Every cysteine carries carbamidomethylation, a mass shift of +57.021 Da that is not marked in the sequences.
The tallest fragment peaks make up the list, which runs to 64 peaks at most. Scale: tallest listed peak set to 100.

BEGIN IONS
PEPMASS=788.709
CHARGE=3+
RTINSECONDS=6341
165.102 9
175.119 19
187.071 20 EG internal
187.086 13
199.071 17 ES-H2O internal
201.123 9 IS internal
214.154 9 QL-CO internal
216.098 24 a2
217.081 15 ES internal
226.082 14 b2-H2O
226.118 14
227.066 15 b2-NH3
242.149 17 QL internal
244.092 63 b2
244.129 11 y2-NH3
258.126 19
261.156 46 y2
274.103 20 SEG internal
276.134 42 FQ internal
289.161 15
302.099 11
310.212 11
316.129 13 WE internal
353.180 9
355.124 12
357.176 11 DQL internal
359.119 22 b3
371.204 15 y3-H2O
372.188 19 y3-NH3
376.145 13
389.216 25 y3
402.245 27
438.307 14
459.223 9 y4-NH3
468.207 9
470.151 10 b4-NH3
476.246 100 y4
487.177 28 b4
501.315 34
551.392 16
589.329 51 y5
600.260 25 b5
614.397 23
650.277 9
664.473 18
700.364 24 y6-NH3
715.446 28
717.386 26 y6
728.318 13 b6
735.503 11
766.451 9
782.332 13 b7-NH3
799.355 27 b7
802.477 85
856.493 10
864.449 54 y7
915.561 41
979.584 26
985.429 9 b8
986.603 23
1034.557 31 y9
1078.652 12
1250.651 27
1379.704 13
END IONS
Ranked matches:
1. DQDQLQAWESEGLFQISQNK, probability 0.99
Molecular formula: C102H154N28O37 | Calculated monoisotopic mass: 2363.1030 Da | Bond coverage: 14 of 19 | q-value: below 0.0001 | Order taken from the database: D1-Q2, E9-E11, G12-L13, N19-K20

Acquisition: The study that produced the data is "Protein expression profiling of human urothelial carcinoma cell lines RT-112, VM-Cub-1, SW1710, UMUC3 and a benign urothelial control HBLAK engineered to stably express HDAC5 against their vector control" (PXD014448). The sample derives from Homo sapiens. Sample details: strain: UM-UC-3; material: cultured cells; genotype: empty vector control; health: urothelial carcinoma; medium: DMEM GlutaMAX with 10% fetal calf serum. Peptides were generated by digestion with trypsin. The instrument was Q Exactive, and the fragmentation method was HCD.